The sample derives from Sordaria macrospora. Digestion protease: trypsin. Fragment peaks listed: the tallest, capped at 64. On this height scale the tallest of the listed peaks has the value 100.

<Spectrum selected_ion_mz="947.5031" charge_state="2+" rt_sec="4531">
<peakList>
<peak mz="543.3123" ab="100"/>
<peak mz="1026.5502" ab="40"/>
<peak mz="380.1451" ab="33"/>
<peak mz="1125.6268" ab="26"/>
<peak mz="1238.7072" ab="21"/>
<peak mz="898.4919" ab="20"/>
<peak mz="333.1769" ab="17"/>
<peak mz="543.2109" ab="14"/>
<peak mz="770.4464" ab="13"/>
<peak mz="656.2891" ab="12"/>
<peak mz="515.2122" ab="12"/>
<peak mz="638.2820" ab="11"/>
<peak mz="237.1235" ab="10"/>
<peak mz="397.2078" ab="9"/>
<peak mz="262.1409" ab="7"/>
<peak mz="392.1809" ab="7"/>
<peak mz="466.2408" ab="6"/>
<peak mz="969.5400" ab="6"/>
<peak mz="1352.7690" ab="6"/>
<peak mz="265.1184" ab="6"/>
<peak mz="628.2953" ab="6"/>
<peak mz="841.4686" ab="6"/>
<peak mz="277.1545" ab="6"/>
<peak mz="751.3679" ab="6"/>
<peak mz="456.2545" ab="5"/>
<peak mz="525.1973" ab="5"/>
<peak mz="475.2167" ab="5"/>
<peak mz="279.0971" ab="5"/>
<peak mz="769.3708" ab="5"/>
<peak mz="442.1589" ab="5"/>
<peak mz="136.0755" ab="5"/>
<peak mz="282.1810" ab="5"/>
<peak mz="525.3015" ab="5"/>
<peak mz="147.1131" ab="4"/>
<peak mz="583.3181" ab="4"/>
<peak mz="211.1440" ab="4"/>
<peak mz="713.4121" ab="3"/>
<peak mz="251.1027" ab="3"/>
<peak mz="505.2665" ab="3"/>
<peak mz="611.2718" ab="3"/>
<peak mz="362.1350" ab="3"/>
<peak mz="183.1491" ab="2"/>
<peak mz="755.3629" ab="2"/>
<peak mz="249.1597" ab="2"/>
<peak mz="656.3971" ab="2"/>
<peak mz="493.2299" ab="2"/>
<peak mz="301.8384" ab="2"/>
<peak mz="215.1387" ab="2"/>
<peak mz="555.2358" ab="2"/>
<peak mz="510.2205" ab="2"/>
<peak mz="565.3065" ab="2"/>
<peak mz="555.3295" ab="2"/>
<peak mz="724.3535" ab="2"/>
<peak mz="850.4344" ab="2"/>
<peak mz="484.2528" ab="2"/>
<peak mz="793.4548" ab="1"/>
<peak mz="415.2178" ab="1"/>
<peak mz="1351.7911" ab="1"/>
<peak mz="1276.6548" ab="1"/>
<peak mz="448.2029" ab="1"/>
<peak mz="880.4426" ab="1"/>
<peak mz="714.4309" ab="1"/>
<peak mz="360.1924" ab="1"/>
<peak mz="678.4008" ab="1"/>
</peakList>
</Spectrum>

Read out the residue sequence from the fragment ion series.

The precursor ion (m/z 947.5031, charge 2+) has a neutral mass of 1892.992 Da.

y ions: C-terminus first, starting mass water plus a proton (19.018):
y1 147.1131: +128.0953 = K
y2 262.1409: +115.0278 = D
y3 333.1769: +71.0360 = A
y5 543.3123: +210.1354 = a gap (could be L/I + P, in either order)
y6 656.3971: +113.0848 = L/I
y7 713.4121: +57.0150 = G
y8 770.4464: +57.0343 = G
y9 841.4686: +71.0222 = A
y10 898.4919: +57.0233 = G
y11 969.5400: +71.0481 = A
y12 1026.5502: +57.0102 = G
y13 1125.6268: +99.0766 = V
y14 1238.7072: +113.0804 = L/I
y15 1351.7911: +113.0839 = L/I
The gap from the last y ion to the whole peptide (MH+) is 542.21, which corresponds to a stretch that the mass alone does not identify

b-ion series, N-terminus onward, starting at 1.007 (a proton):
b2 265.1184: +264.1111 = a gap (could be T + Y, in either order)
b3 380.1451: +115.0267 = D
b4 543.2109: +163.0658 = Y
b5 656.2891: +113.0782 = L/I
b6 769.3708: +113.0817 = L/I

These steps get as far as (264.1111 Da)DYLLVGAGAGGL(210.1354 Da)ADK, leaving the gaps open. Any L could be I.

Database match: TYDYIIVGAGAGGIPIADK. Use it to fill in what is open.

The gap of 264.1111 is TY, calculated 264.111.
The gap of 210.1354 is PI, calculated 210.137.
The whole peptide comes to 1892.988 Da, against 1892.992 measured.

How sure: 99%
Peak labels:
- 136.0755: imm Y
- 147.1131: y1
- 183.1491: int IP-CO
- 211.1440: int IP
- 237.1235: a2
- 249.1597: int YI-CO
- 251.1027: int YD-CO
- 262.1409: y2
- 265.1184: b2
- 277.1545: int YI
- 279.0971: int YD
- 282.1810: int PIA
- 333.1769: y3
- 362.1350: b3-H2O
- 380.1451: b3
- 392.1809: int DYI
- 397.2078: int PIAD
- 442.1589: int YDY
- 505.2665: y12-NH3++
- 515.2122: a4
- 525.1973: b4-H2O
- 525.3015: y5-H2O
- 543.2109: b4
- 543.3123: y5
- 628.2953: a5
- 638.2820: b5-H2O
- 656.2891: b5
- 656.3971: y6
- 713.4121: y7
- 751.3679: b6-H2O
- 769.3708: b6
- 770.4464: y8
- 841.4686: y9
- 850.4344: b7-H2O
- 898.4919: y10
- 969.5400: y11
- 1026.5502: y12
- 1125.6268: y13
- 1238.7072: y14
- 1351.7911: y15